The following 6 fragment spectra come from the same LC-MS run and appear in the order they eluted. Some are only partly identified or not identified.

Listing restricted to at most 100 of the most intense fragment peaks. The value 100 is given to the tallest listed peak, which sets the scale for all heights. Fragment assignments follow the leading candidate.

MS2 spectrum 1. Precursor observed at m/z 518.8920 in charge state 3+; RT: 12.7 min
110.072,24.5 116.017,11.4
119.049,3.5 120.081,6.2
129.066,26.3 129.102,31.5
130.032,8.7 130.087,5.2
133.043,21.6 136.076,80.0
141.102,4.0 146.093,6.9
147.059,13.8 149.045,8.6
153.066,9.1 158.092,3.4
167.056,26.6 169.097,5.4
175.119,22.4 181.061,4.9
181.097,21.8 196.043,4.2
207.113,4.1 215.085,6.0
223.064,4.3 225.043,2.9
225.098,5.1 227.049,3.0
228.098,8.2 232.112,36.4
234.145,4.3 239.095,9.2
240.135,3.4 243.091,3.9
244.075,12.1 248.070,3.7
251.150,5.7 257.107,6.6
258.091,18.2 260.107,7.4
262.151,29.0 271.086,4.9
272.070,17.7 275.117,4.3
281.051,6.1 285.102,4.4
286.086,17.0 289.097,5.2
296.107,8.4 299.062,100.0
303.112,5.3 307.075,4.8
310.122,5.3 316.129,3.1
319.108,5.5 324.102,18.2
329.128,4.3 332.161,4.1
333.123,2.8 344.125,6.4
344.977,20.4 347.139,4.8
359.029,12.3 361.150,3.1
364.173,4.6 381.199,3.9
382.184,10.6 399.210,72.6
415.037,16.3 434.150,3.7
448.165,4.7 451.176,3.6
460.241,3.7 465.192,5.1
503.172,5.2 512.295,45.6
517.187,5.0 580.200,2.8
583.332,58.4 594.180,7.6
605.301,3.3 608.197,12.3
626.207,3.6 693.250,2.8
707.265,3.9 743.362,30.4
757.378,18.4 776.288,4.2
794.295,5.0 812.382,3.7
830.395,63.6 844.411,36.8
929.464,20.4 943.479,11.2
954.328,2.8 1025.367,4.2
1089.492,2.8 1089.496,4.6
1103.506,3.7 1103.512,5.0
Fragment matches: none
Suggested sequence: no confident match
Neutral mass: 1553.654 Da

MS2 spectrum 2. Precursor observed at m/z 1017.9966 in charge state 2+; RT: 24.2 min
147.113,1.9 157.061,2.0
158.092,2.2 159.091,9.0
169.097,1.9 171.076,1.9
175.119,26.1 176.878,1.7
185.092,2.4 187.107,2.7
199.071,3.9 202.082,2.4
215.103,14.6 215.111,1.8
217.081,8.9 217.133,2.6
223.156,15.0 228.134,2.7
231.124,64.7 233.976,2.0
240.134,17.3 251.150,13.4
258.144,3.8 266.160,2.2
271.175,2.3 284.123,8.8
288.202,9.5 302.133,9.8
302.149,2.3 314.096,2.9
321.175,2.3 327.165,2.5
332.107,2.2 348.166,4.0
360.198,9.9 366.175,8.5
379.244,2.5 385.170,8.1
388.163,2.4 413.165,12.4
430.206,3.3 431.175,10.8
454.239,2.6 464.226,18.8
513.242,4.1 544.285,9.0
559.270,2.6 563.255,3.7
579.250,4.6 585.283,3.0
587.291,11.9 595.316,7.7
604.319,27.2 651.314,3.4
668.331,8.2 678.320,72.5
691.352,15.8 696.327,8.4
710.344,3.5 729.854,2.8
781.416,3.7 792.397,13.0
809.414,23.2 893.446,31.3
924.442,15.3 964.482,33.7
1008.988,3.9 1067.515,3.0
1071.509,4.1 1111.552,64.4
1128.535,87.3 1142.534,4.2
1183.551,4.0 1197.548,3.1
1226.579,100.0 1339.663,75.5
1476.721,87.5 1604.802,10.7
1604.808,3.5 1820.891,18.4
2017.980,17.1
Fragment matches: 158.092 -> y1-NH3, 175.119 -> y1, 185.092 -> internal-SP, 187.107 -> a2, 199.071 -> internal-SE-H2O, 215.103 -> b2, 217.081 -> internal-SE, 223.156 -> internal-HI-CO, 240.134 -> internal-EK-H2O, 251.150 -> internal-HI, 258.144 -> internal-EK, 266.160 -> internal-KH, 284.123 -> b3-H2O, 302.133 -> b3, 302.149 -> internal-PFG, 314.096 -> internal-DSE-H2O, 332.107 -> internal-DSE, 360.198 -> y4, 366.175 -> internal-HID, 379.244 -> internal-KHI, 413.165 -> b4-H2O, 430.206 -> internal-PFGGA, 431.175 -> b4, 513.242 -> internal-HIDF, 559.270 -> b5, 587.291 -> y6-NH3, 604.319 -> y6, 668.331 -> a6, 678.320 -> b6-H2O, 691.352 -> y7, 696.327 -> b6, 729.854 -> y14-H2O(2+), 781.416 -> a7, 792.397 -> y8, 809.414 -> b7, 893.446 -> y9, 924.442 -> b8, 964.482 -> y10, 1008.988 -> precursor-H2O(2+), 1071.509 -> b9, 1111.552 -> y11, 1226.579 -> y12, 1339.663 -> y13, 1476.721 -> y14, 1604.808 -> y15, 1820.891 -> y17
Suggested sequence: VDSEKHIDFATTSPFGGAR, high
From protein: 40S ribosomal protein S9, putative (PF3D7_0520000, Q8I3R0); Position in protein: 150-168; Protein's organism: Plasmodium falciparum; Neutral mass: 2033.979 Da

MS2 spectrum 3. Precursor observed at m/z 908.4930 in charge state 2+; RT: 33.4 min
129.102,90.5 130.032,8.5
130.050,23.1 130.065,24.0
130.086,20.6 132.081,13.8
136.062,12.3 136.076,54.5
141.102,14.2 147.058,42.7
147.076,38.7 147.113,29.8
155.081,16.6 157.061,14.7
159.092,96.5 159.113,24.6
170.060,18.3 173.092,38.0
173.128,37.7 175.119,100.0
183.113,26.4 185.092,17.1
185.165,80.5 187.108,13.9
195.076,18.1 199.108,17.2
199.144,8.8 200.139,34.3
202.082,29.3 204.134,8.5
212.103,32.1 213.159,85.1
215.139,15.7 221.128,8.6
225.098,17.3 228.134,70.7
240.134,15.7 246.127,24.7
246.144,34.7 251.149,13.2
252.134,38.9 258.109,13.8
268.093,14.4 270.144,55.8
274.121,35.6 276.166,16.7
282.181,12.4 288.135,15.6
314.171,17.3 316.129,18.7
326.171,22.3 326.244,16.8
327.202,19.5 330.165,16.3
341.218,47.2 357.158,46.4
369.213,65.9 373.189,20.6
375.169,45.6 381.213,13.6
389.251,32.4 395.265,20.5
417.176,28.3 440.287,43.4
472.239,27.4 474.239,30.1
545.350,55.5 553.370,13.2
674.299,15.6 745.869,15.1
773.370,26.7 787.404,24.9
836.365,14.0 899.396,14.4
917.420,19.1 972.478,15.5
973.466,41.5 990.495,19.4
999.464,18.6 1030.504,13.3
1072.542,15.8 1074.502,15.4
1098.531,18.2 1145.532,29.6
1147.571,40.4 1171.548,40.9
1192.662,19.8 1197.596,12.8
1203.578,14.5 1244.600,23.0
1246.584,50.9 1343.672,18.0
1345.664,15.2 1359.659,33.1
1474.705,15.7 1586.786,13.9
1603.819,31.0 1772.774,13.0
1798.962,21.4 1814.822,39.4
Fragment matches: 175.119 -> y1, 185.165 -> a2, 213.159 -> b2, 276.166 -> y2, 326.244 -> b3, 327.202 -> internal-VLN, 341.218 -> internal-LNI, 389.251 -> y3, 440.287 -> b4, 545.350 -> y4, 553.370 -> b5, 745.869 -> y13(2+), 787.404 -> y7-NH3, 972.478 -> y9-H2O, 973.466 -> y9-NH3, 990.495 -> y9, 1072.542 -> y10-NH3, 1246.584 -> y11-NH3, 1359.659 -> y12-NH3, 1586.786 -> y14-NH3, 1603.819 -> y14
Suggested sequence: LVLNIC(+71.04)VGESGDRLTR, medium
Neutral mass: 1814.971 Da

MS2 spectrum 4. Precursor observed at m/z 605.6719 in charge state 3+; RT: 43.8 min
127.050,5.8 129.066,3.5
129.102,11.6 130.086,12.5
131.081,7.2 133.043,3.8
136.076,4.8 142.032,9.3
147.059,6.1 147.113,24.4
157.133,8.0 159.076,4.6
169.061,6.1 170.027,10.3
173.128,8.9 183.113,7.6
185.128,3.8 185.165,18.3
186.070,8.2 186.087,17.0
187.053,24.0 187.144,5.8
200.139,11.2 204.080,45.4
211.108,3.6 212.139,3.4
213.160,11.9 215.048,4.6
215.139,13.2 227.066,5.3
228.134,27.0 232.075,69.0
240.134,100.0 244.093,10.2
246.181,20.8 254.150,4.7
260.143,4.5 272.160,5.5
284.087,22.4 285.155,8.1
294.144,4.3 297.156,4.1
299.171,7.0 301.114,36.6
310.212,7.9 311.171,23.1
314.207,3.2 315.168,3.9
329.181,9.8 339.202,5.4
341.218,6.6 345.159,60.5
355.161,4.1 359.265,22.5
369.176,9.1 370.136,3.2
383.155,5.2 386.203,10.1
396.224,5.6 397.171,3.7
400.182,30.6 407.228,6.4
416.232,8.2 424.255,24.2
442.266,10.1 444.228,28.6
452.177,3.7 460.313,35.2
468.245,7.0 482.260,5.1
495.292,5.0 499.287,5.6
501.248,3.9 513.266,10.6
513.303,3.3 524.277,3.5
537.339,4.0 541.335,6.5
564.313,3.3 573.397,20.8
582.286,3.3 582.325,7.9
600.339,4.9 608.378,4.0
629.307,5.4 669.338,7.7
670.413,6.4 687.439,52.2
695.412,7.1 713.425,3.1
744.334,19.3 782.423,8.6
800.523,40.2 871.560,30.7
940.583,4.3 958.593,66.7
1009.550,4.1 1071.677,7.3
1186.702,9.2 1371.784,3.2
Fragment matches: 129.102 -> y1-H2O, 130.086 -> y1-NH3, 131.081 -> internal-SA-CO, 147.113 -> y1, 157.133 -> internal-AL-CO, 159.076 -> internal-SA, 185.128 -> internal-AL, 185.165 -> internal-IV-CO, 186.087 -> internal-GQ, 187.144 -> internal-LT-CO, 200.139 -> internal-LN-CO, 204.080 -> a2, 213.160 -> internal-IV, 215.139 -> internal-LT, 228.134 -> internal-LN, 232.075 -> b2, 244.093 -> internal-QD, 246.181 -> y2, 254.150 -> internal-LSA-H2O, 272.160 -> internal-LSA, 285.155 -> internal-VGQ, 299.171 -> internal-ALN, 301.114 -> internal-GQD, 311.171 -> internal-NLT-H2O, 314.207 -> internal-TLV, 329.181 -> internal-NLT, 341.218 -> internal-LNL, 345.159 -> b3, 359.265 -> y3, 386.203 -> internal-SALN, 400.182 -> internal-VGQD, 416.232 -> a4, 442.266 -> internal-LNLT, 444.228 -> b4, 460.313 -> y4, 501.248 -> b5, 573.397 -> y5, 629.307 -> b6, 670.413 -> y6-NH3, 687.439 -> y6, 744.334 -> b7, 800.523 -> y7, 871.560 -> y8, 940.583 -> y9-H2O, 958.593 -> y9, 1071.677 -> y10, 1186.702 -> y11, 1371.784 -> y13
Suggested sequence: GC(+71.04)IVGQDLSALNLTLVK, medium
Neutral mass: 1813.994 Da

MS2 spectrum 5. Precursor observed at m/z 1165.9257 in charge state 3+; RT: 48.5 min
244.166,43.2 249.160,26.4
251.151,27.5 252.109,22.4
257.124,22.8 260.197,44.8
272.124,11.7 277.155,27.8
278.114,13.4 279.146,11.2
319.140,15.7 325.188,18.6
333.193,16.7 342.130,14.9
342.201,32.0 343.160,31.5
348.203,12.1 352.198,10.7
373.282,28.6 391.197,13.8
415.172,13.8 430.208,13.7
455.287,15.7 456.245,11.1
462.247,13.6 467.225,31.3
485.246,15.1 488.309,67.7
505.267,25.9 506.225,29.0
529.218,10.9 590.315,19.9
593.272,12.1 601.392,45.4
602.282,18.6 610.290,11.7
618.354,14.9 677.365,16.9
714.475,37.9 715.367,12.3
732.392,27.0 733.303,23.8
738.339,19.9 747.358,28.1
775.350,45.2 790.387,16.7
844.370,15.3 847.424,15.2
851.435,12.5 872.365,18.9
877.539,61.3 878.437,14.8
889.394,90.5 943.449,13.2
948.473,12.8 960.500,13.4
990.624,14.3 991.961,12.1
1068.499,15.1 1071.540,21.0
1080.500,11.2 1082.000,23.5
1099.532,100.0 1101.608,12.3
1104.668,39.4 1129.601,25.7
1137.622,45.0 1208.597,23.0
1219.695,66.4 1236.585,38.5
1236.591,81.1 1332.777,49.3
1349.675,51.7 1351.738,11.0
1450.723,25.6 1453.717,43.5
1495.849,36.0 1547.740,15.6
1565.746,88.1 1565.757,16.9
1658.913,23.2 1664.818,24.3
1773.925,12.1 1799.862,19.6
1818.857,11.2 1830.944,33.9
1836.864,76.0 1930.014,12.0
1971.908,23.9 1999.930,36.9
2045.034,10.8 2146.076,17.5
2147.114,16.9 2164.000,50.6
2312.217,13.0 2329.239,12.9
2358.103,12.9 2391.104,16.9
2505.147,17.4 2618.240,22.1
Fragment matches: 249.160 -> internal-YI-CO, 251.151 -> internal-IH, 252.109 -> internal-HN, 260.197 -> y2, 272.124 -> internal-DVG, 277.155 -> internal-YI, 278.114 -> internal-NY, 319.140 -> internal-GFN, 325.188 -> internal-NPI, 342.201 -> internal-LID, 343.160 -> internal-IDN, 348.203 -> internal-PIH, 352.198 -> internal-HIT, 373.282 -> y3, 391.197 -> internal-NIY, 415.172 -> internal-NYH, 455.287 -> internal-LIDI, 456.245 -> internal-IDNI, 462.247 -> internal-HNPI, 467.225 -> internal-HITD, 488.309 -> y4, 505.267 -> internal-YLID, 506.225 -> internal-YIDN, 529.218 -> internal-NYHN, 601.392 -> y5, 610.290 -> b11-NH3(2+), 677.365 -> internal-PIHITD, 714.475 -> y6, 747.358 -> a7, 775.350 -> b7, 872.365 -> b8-NH3, 877.539 -> y7, 889.394 -> b8, 990.624 -> y8, 991.961 -> b18-NH3(2+), 1071.540 -> a10, 1082.000 -> b19(2+), 1099.532 -> b10, 1104.668 -> y9, 1208.597 -> a11, 1219.695 -> y10, 1236.591 -> b11, 1332.777 -> y11, 1349.675 -> b12, 1450.723 -> b13, 1495.849 -> y12, 1547.740 -> b14-H2O, 1565.746 -> b14, 1658.913 -> y13, 1664.818 -> b15, 1773.925 -> y14, 1818.857 -> b17-H2O, 1830.944 -> y15, 1836.864 -> b17, 1930.014 -> y16, 1999.930 -> b18, 2045.034 -> y17, 2391.104 -> b21, 2505.147 -> b22, 2618.240 -> b23
Suggested sequence: GVGFNYHNPIHITDVGDYYIDNIYLIDILK with an M+1 precursor, high
From protein: Ribosome biogenesis protein TSR1, putative (PF3D7_1451900, Q8IKV7); Position in protein: 280-309; Protein's organism: Plasmodium falciparum; Neutral mass: 3494.755 Da (M+1 peak)

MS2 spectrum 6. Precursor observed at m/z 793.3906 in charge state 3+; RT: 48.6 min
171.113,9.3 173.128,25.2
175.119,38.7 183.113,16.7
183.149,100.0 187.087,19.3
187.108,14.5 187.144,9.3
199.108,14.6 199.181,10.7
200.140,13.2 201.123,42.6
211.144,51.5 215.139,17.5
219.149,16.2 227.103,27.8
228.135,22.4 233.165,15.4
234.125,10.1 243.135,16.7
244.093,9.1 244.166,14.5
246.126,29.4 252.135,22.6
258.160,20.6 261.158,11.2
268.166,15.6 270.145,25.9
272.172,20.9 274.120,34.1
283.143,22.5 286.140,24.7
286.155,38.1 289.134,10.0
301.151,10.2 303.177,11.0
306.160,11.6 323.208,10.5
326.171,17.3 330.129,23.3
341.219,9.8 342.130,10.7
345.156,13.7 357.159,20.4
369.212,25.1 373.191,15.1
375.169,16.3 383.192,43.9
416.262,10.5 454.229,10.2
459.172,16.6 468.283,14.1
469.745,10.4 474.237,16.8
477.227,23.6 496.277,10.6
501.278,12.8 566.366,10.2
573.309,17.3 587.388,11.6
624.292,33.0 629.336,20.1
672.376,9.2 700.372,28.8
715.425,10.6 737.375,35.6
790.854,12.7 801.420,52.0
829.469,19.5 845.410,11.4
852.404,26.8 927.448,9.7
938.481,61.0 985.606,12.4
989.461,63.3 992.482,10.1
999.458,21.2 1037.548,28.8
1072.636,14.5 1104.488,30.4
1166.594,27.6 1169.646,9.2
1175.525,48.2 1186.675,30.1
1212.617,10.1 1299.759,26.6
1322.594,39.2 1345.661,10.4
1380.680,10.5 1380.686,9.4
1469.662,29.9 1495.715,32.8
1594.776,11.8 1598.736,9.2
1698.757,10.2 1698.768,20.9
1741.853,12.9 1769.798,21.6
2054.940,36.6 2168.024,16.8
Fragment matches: 175.119 -> y1, 183.149 -> a2, 211.144 -> b2, 268.166 -> internal-PIG, 286.140 -> internal-IGD, 301.151 -> internal-ATQ, 303.177 -> y3, 383.192 -> internal-PIGD, 468.283 -> a5, 477.227 -> y4, 496.277 -> b5, 624.292 -> y5, 737.375 -> y6, 790.854 -> y13-NH3(2+), 852.404 -> y7, 989.461 -> y8, 999.458 -> y17(2+), 1104.488 -> y9, 1175.525 -> y10, 1322.594 -> y11, 1469.662 -> y12, 1698.768 -> y14, 1769.798 -> y15, 2054.940 -> y18, 2168.024 -> y19
Suggested sequence: LPIGDIATQFFADHDIFC(+71.04)AGR, medium
Neutral mass: 2377.150 Da

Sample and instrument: The sample is from Plasmodium falciparum 3D7. Experimental condition: strain: 3D7; genotype: PfMed31 HA-tagged; treatment: bait: PfMed31-HA. Digestion enzyme: trypsin. Run on Q Exactive.